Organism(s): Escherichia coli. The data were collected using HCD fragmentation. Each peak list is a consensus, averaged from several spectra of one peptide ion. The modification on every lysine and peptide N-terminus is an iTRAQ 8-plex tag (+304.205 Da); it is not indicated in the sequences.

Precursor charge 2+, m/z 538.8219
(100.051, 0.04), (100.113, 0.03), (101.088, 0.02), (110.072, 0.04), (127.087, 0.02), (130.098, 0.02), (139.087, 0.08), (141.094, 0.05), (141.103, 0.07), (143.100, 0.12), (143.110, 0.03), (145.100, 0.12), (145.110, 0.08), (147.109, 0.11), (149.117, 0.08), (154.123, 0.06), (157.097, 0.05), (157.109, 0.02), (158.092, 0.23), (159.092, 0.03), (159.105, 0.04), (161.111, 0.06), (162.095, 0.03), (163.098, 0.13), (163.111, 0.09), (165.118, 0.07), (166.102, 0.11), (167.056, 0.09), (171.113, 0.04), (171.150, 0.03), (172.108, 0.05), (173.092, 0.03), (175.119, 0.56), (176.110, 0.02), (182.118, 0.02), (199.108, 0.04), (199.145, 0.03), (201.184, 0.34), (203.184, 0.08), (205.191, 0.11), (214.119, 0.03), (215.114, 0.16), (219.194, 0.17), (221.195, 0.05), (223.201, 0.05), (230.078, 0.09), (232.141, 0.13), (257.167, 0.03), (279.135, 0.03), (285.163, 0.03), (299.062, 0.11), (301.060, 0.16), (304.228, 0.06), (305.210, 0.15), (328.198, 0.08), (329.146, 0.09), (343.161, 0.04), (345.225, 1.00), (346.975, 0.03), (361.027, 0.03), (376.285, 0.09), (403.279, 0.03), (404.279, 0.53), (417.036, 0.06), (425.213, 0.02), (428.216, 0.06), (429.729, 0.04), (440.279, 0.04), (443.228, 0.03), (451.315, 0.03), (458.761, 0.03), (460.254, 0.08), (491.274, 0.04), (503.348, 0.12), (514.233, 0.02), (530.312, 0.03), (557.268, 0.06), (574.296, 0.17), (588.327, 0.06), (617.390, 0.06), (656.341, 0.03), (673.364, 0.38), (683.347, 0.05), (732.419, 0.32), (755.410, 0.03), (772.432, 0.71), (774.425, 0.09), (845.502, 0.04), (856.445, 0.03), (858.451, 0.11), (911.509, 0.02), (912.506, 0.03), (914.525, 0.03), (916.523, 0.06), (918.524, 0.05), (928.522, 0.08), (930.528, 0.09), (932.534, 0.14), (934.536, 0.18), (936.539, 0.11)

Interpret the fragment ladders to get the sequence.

With m/z 538.8219 and charge 2+, the precursor has a neutral mass of 1075.629 Da.

Reading from the C-terminal end, the y series starts at water plus a proton (19.018):
y1 175.119: +156.101 = R
y2 232.141: +57.022 = G
y3 345.225: +113.084 = L/I
y4 460.254: +115.029 = D
y5 574.296: +114.042 = N
y6 673.364: +99.068 = V
Whole peptide (MH+) minus the last y ion: 403.27 = V with the terminal +304.21

The b ions, taken from the N-terminus, build up from a proton (1.007):
b1 404.279: +403.272 = V with the terminal +304.21
b2 503.348: +99.069 = V
b3 617.390: +114.042 = N
b4 732.419: +115.029 = D
b5 845.502: +113.083 = L/I
Delta (MH+ - H2O - last b): 213.12 = a gap that may be G + R, or N + V (this step gives no order)

We match the spectrum to VVNDLGR, calculated mass 1075.629 Da. The masses do not tell L from I, so that choice is not read from the ladders.

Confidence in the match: 0.99
Fragment ions: 175.119 (y1); 232.141 (y2); 345.225 (y3); 460.254 (y4); 574.296 (y5); 673.364 (y6); 404.279 (b1); 503.348 (b2); 617.390 (b3); 732.419 (b4); 845.502 (b5); 157.109 (y1-H2O); 158.092 (y1-NH3); 215.114 (y2-NH3); 328.198 (y3-NH3); 443.228 (y4-NH3); 557.268 (y5-NH3); 279.135 (y5-NH3(2+)); 656.341 (y6-NH3); 376.285 (a1); 530.312 (precursor-NH3(2+)); 171.113 (internal LG); 214.119 (internal VN); 230.078 (internal ND); 329.146 (internal VND); 343.161 (internal NDL); 305.210 (intact tag); 159.092 (y1-NH3+i)